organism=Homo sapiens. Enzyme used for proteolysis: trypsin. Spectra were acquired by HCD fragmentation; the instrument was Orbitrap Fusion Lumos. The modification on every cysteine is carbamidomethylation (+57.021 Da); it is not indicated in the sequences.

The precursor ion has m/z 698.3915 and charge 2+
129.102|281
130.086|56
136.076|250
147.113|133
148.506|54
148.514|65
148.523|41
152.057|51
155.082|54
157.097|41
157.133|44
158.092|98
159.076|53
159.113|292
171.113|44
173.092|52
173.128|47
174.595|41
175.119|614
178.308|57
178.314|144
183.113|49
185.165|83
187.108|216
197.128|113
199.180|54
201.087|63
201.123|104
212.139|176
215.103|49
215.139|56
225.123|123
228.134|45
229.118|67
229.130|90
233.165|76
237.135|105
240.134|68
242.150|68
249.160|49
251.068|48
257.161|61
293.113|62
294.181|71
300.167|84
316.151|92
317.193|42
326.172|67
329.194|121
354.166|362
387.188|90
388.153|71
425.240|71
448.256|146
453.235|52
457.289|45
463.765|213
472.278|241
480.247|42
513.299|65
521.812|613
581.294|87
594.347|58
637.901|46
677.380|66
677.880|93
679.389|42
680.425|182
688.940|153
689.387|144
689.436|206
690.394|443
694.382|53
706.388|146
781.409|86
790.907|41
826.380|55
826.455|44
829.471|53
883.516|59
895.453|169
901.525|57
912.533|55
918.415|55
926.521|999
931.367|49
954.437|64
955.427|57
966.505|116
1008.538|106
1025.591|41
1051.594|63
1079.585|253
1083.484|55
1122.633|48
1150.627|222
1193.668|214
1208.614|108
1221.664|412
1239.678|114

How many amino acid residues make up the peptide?
Number of residues: 12.

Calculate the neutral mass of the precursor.
By the relation M = (m/z − 1.00728) × 2, M is 1394.768 Da.

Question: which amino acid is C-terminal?
R, arginine.

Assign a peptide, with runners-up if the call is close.
(pyro)-QLEVPRPYIAAR - 0.99

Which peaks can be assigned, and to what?
136.08 = imm Y, 158.09 = y1-NH3, 175.12 = y1, 197.13 = a2, 201.12 = int(EV-CO), 225.12 = b2, 229.12 = int(EV), 229.13 = y2-NH3, 300.17 = y3-NH3, 317.19 = y3, 326.17 = a3, 354.17 = b3, 425.24 = a4, 453.24 = b4, 463.77 = y8-NH3++, 472.28 = y8++, 513.30 = y9-NH3++, 521.81 = y9++, 689.39 = precursor-H2O++, 690.39 = y6, 706.39 = b6, 829.47 = y7-NH3, 926.52 = y8-NH3, 966.51 = b8, 1025.59 = y9-NH3, 1051.59 = a9, 1079.59 = b9, 1122.63 = a10, 1150.63 = b10, 1193.67 = a11, 1221.66 = b11

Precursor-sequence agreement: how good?
The theoretical m/z is 698.3908, which gives an error of +1.0 ppm.

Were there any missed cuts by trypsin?
It has none.